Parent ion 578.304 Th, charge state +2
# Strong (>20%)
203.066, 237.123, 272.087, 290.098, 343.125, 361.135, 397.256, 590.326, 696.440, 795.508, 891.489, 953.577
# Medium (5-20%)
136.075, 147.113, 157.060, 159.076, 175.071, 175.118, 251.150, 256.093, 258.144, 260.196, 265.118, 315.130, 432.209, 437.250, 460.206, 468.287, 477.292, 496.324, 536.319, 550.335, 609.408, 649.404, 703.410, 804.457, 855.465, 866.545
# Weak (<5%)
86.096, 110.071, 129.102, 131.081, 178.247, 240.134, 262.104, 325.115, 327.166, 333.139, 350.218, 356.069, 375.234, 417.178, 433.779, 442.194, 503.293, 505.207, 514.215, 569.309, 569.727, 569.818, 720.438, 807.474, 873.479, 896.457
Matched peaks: y1 +R (175.118) | y3 +SL (375.234) | y4 +Q (503.293) | y5 +S (590.326) | y6 +L (703.410) | y7 +T (804.457) | y8 +S (891.489) | b2 +TY (265.118) | y8-H2O (873.479) | a2 (237.123) | L/I immonium (86.096) | Y immonium (136.075)
Putative peptide: TYSTLSQSLR
Estimated confidence: 99%
Modified residues: none
Calculated monoisotopic mass: 1154.5932 Da
Intensity explained: 27%
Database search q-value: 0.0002
Measured neutral mass: 1154.593 Da
Likely interfering peptide: SDSAVSIVHLK/2 at m/z 578.32, with y1 (147.113) | b2 (203.066) | y2 (260.196) | b3 (290.098) | b4 (361.135) | y3 (397.256) | b5 (460.206) | y4 (496.324) | y5 (609.408) | y6 (696.440) | y7 (795.508) | y8 (866.545) | y9 (953.577)

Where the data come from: Recorded for this sample: organism: Saccharomyces cerevisiae. The enzyme used for digestion was trypsin. Spectra were acquired by HCD fragmentation.